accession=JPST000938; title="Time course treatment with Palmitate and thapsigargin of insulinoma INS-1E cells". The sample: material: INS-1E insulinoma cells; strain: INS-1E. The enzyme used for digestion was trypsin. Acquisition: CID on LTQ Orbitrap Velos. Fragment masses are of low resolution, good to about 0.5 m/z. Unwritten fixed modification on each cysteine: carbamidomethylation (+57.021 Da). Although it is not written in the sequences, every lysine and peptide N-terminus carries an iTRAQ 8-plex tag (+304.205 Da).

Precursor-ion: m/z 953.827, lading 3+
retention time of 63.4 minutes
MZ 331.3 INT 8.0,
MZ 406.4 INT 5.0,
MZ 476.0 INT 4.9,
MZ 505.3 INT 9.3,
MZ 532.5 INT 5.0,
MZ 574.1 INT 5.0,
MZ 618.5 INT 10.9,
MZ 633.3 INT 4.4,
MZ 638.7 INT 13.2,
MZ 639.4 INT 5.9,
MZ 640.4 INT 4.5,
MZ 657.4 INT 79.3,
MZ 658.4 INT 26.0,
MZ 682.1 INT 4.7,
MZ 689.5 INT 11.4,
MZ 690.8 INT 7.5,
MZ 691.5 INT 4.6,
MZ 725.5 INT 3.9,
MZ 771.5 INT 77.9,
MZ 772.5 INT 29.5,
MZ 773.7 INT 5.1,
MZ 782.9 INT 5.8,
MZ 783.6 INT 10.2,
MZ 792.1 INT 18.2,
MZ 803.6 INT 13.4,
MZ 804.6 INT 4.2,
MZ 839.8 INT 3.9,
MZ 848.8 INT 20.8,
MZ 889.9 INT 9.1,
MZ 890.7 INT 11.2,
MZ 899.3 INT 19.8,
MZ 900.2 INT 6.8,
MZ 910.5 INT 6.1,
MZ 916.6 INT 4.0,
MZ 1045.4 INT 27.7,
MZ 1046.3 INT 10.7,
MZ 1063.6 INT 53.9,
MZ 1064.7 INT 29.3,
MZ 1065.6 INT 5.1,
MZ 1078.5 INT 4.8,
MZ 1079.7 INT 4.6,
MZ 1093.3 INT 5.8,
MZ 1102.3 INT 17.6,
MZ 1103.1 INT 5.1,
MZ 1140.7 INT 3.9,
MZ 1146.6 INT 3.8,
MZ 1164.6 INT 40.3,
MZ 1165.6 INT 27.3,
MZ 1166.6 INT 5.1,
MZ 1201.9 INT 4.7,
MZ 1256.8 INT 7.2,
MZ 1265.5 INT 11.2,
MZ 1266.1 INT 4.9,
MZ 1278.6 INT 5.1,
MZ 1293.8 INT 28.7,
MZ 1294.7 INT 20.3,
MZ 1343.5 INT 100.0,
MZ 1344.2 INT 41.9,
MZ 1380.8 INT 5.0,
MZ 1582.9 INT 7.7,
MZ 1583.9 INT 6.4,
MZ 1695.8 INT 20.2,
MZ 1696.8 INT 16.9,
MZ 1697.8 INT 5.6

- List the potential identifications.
  TVLANFLTESSDITEYNPTQGVR - near certain, 99%

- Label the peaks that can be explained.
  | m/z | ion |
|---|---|
| 331.3 | y3 |
| 657.4 | y6 |
| 771.5 | y7 |
| 1164.6 | y10 |
| 1695.8 | y15 |
| 406.4 | b1 |
| 505.3 | b2 |
| 618.5 | b3 |
| 689.5 | b4 |
| 803.6 | b5 |
| 1293.8 | b9 |
| 1380.8 | b10 |
| 1582.9 | b12 |
| 792.1 | b12²⁺ |
| 1045.4 | b16²⁺ |
| 1102.3 | b17²⁺ |
| 1265.5 | b20²⁺ |
| 1343.5 | b22²⁺ |
| 916.6 | y8-H2O |
| 725.5 | b11-H2O²⁺ |
| 782.9 | b12-H2O²⁺ |
| 1093.3 | b17-H2O²⁺ |
| 848.8 | b13²⁺ or y15²⁺ |
| 889.9 | y16-H2O²⁺ or b14-H2O²⁺ |
| 899.3 | b14²⁺ or y16²⁺ |
| 1063.6 | y9 or b7 |
| 658.4 | y6 isotope |
| 772.5 | y7 isotope |
| 804.6 | b5 isotope |
| 1165.6 | y10 isotope |
| 1294.7 | b9 isotope |
| 1583.9 | b12 isotope |
| 1696.8 | y15 isotope |

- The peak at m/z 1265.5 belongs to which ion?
  m/z 1265.5, ion b20²⁺, the first 20 residues (TVLANFLTESSDITEYNPTQ), charge 2+.

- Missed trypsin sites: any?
  No missed cleavages.

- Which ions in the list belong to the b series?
  b1, b2, b3, b4, b5, b9, b10, b12, b16, b17, b20 and b22.

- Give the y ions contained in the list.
  y3, y6, y7, y10 and y15.